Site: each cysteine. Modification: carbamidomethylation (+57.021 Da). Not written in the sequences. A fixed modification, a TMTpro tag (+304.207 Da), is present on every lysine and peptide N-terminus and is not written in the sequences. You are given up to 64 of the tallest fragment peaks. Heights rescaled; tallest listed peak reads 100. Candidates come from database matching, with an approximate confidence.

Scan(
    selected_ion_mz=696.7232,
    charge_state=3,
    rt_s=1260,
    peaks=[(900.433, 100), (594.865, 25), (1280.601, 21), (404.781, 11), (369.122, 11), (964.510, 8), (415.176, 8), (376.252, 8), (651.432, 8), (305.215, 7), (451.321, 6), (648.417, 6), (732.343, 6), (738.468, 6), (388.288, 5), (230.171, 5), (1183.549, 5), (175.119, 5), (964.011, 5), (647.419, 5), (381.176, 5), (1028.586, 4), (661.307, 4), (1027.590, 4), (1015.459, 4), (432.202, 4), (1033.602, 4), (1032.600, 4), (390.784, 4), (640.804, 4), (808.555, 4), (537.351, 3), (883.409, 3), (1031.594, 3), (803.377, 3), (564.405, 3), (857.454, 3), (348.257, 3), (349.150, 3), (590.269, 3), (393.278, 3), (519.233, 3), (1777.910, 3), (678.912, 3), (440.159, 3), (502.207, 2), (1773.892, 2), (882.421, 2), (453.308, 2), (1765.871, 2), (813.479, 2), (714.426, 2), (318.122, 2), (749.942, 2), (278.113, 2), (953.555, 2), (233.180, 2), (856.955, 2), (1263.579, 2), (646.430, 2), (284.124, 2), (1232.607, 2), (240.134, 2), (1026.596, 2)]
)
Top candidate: AKPPADPAAAASPCR (confidence 99%)
Modified residues: only the fixed ones
Theoretical neutral mass: 2087.1443 Da
Error: +1.7 ppm
Matched intensity: 69%
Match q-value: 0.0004
Source protein: Egl nine homolog 1 (EGLN1, Q9GZT9)
Position in protein: 114-128
Species: Homo sapiens
Stretches of unproven order: P4-A5, P13-C14
Ions assigned:
mz,ion
175.119,y1+
240.134,internal-PAA
284.124,internal-PAD
305.215,intact tag
318.122,y2-NH3+
348.257,a1+
376.252,b1+
381.176,internal-PPAD
404.781,b2++
415.176,y3-NH3+
432.202,y3+
453.308,b3++
502.207,y4-NH3+
519.233,y4+
537.351,b5++
590.269,y5+
594.865,b6++
640.804,y13++
661.307,y6+
678.912,b8++
714.426,b9++
732.343,y7+
749.942,b10++
803.377,y8+
808.555,b2+
856.955,y14++
857.454,y14++ isotope
882.421,y9-H2O+
883.409,y9-NH3+
900.433,y9+
1015.459,y10+
1183.549,y12+
1263.579,y13-NH3+
1280.601,y13+

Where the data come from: The biological source of the sample is Homo sapiens. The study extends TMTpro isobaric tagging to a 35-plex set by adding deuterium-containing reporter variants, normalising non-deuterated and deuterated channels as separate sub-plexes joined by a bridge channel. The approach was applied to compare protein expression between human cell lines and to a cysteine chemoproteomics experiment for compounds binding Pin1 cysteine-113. The sample: material: cells. Digest: trypsin. Spectra were acquired by HCD fragmentation.